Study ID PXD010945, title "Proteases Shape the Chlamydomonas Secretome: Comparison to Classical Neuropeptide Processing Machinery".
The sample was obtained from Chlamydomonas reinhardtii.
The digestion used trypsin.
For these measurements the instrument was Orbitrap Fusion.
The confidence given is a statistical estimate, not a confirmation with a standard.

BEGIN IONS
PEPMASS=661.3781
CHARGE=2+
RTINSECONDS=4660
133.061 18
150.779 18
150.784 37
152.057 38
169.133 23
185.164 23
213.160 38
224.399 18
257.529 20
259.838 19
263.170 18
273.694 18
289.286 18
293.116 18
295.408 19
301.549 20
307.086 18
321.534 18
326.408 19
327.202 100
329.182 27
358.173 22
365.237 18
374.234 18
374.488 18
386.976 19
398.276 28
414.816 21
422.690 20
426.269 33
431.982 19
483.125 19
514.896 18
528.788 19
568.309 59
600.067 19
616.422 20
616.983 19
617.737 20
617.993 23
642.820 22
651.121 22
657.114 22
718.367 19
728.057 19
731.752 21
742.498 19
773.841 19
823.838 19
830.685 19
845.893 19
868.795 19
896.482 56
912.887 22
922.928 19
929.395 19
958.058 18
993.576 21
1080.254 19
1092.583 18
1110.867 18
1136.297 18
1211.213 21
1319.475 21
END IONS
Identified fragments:
133.061 y_1 +N
329.182 y_3 +PV
896.482 y_8
213.160 b_2 +LV
327.202 b_3 +N
426.269 b_4 +V
993.576 b_9
185.164 a_2
398.276 a_4
358.173 internal TQQ
568.309 internal PLTQQ
Candidate sequences:
  LVNVPLTQQPVN, probable
Theoretical neutral mass: 1320.7402 Da
Share of listed intensity explained: 29%
Backbone bonds with an ion: 5 of 11
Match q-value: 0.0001
Source protein: Uncharacterized protein (CHLRE_06g278221v5, A0A2K3DP79)
Protein positions: 901-912
Precursor neutral mass: 1320.742 Da